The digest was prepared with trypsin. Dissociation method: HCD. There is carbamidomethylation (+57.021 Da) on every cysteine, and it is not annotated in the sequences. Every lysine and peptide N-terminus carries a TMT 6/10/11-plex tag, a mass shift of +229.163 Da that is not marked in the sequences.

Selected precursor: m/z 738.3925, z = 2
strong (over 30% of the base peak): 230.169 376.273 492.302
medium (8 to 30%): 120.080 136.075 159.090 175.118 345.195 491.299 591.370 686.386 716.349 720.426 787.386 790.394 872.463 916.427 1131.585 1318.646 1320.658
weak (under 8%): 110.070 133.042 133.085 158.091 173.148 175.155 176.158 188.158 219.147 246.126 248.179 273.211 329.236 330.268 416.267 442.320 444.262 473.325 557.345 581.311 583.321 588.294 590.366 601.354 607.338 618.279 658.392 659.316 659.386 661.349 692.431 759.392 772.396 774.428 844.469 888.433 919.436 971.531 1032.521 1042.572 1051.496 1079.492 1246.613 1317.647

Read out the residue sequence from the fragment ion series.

Converting the precursor at m/z 738.3925 (2+) to neutral mass gives 1474.770 Da.

y series | from C-terminus | start H2O + H+ (19.018):
y1 175.118: +156.100 = R
y(n) 790.394: +615.276 = an unread stretch
y(n) 919.436: +129.042 = E
y(n) 1032.521: +113.085 = L/I
y(n) 1131.585: +99.064 = V
Final y -> MH+: 344.19 = D with the terminal +229.16

Series: b; read from: N-terminus; start: a proton (1.007):
b1 345.195: +344.188 = D with the terminal +229.16
b2 444.262: +99.067 = V
b3 557.345: +113.083 = L/I
b4 686.386: +129.041 = E
b5 872.463: +186.077 = W
b6 971.531: +99.068 = V
b7 1042.572: +71.041 = A
Going from the last b ion to the whole peptide (MH+ minus water): 415.20 = an unread stretch

Between the cleavages of b 1042.572 and y 175.118, by the precursor mass: 259.10 = possibly C(+57.02) + V, or M + Q

Reading, N- to C-terminus: DVLEWVA[gap 259.10]R (unresolved stretches are given as masses). Read L as L or I.

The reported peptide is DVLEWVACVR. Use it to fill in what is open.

The gap of 259.10 is C[Carbamidomethyl]V, calculated 259.099.
Its calculated mass is 1474.781 Da, and the precursor gives 1474.770.

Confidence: 99%
Matched peaks: 133.04 immonium C(cam), 158.09 y1-NH3+, 159.09 immonium W, 175.12 y1+, 230.17 cleaved tag, 345.20 b1+, 416.27 a2+, 444.26 b2+, 557.35 b3+, 658.39 a4+, 686.39 b4+, 790.39 y6+, 844.47 a5+, 872.46 b5+, 919.44 y7+, 971.53 b6+, 1032.52 y8+, 1042.57 b7+, 1131.59 y9+